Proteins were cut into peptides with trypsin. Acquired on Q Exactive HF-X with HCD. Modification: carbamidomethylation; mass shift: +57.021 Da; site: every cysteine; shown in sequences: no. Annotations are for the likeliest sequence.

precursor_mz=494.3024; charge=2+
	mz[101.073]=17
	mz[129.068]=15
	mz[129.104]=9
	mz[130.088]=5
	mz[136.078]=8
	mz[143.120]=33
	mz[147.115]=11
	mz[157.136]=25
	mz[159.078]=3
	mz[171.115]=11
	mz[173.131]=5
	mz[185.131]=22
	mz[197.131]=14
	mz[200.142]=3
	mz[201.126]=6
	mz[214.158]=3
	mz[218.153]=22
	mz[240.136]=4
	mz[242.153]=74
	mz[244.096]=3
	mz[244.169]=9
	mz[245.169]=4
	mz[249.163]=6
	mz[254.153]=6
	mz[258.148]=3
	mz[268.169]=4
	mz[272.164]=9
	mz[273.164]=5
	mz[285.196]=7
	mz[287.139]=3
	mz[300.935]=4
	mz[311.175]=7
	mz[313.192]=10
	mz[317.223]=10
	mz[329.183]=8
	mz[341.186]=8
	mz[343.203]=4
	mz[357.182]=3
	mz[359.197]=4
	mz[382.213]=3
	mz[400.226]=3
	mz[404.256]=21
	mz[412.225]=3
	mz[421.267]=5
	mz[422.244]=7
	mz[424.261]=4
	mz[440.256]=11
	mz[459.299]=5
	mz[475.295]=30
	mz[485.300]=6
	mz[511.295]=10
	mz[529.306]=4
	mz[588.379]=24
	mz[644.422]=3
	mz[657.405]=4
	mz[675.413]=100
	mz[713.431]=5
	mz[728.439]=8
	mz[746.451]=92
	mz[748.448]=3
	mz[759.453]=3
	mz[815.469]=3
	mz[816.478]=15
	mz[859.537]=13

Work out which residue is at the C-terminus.
Lysine, i.e. K.

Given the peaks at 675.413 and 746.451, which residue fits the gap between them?
Gap of 71.038 observed, consistent with residue mass 71.037 for alanine (A).

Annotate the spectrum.
101.073 (a2+); 129.068 (b2+); 129.104 (y1-H2O+); 130.088 (y1-NH3+); 143.120 (int(VA-CO)); 147.115 (y1+); 157.136 (int(AL-CO)); 159.078 (int(AS)); 171.115 (int(VA)); 185.131 (int(AL)); 200.142 (y2-H2O+); 201.126 (y2-NH3+); 214.158 (a3+); 218.153 (y2+); 240.136 (int(ASV-H2O)); 242.153 (b3+); 254.153 (int(LAS-H2O)); 258.148 (int(ASV)); 272.164 (int(LAS)); 285.196 (a4+); 313.192 (b4+); 317.223 (y3+); 343.203 (int(ALAS)); 359.197 (int(SLAS)); 382.213 (b5-H2O+); 400.226 (b5+); 404.256 (y4+); 421.267 (y9-H2O++); 475.295 (y5+); 485.300 (parent-H2O++); 588.379 (y6+); 657.405 (y7-H2O+); 675.413 (y7+); 728.439 (y8-H2O+); 746.451 (y8+); 859.537 (y9+)

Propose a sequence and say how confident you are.
GALASLASVAK, 99%

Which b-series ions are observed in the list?
b2, b3, b4 and b5.

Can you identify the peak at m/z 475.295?
m/z 475.295 is y5+: the last 5 residues (ASVAK), charge 1+.